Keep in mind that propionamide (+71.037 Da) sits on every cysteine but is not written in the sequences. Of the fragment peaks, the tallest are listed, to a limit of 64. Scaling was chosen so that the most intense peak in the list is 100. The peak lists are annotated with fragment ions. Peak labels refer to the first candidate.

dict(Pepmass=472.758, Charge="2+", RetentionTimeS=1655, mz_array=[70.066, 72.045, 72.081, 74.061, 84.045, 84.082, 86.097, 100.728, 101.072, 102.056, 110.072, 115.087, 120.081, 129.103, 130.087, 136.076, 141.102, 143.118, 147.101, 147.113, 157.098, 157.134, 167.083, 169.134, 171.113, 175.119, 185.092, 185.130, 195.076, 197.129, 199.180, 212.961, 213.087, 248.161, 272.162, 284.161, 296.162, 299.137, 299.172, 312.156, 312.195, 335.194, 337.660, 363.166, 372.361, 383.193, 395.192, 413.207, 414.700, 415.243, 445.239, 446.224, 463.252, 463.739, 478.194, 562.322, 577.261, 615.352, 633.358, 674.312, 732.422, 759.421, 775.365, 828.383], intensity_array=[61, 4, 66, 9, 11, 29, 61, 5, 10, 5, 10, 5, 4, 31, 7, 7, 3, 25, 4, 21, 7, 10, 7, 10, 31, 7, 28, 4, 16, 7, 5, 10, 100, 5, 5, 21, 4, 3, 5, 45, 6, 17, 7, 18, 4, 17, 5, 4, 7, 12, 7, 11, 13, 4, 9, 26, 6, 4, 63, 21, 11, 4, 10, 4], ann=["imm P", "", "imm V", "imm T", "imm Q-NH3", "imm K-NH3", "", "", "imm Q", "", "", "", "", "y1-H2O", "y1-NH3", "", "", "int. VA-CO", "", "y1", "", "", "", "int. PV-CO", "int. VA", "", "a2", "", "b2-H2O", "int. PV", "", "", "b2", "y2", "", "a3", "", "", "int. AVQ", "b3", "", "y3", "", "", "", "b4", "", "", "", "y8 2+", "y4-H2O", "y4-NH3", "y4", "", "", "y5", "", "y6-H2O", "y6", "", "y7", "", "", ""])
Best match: (+27.99)-SPVAVQSTK
Conf.: highly likely
PTMs: formylation on the N-terminus | Molecular formula: C40H69N11O15 | Theoretical neutral mass: 943.4975 Da | Share of listed intensity explained: 72% | Bonds covered: 8 of 8

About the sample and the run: Organism of origin: Bos taurus. Experimental condition: strain: German Holstein; material: kidney cortex and medulla; medium: total mixed ration, 15% crude protein. Proteins were digested with trypsin. Spectrometer: Q Exactive HF.